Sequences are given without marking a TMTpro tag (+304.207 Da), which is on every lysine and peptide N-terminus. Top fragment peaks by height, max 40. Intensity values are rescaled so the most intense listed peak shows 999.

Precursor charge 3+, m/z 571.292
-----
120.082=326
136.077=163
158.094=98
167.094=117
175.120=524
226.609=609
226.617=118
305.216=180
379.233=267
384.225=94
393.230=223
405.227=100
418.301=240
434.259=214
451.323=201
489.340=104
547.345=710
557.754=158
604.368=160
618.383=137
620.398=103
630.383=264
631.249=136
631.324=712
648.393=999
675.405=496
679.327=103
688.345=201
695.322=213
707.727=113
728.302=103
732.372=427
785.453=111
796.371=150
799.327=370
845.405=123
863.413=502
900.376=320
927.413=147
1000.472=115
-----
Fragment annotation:
175.120,y1
695.322,y5
796.371,y6
927.413,y7
418.301,b1
547.345,b2
648.393,b3
785.453,b4
393.230,b4++
158.094,y1-NH3
405.227,y3-CH4SO
631.324,y5-CH4SO
732.372,y6-CH4SO
863.413,y7-CH4SO
1000.472,y8-CH4SO
630.383,b3-H2O
384.225,b4-H2O++
620.398,a3
120.082,F immonium
305.216,cleaved tag
Candidate peptides: {"LETHMTPEM(ox)FR": "98%"}
Modified residues: oxidation on M9
Elemental formula: C68[13C]7H119N17[15N]2O22S2
Calculated monoisotopic mass: 1710.8394 Da
Share of listed intensity explained: 60%
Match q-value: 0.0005
Taxon: Mus musculus
Precursor neutral mass: 1710.854 Da
Order taken from the database: P7-F10

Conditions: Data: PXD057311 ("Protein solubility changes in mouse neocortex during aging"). This one is from Mus musculus. Neocortex tissue fractions run on short gels, in-gel trypsin digestion, TMT 18-plex labelling, pooling, basic pH reverse phase fractionation, nano C18 LC-MS/MS (90 min gradient) in data-dependent HCD mode on an Orbitrap. Conditions of this sample: run type: fraction series; material: neocortex; fraction: basic pH fraction 64. Cleavage enzyme: trypsin. Instrument: Orbitrap Exploris 480, HCD.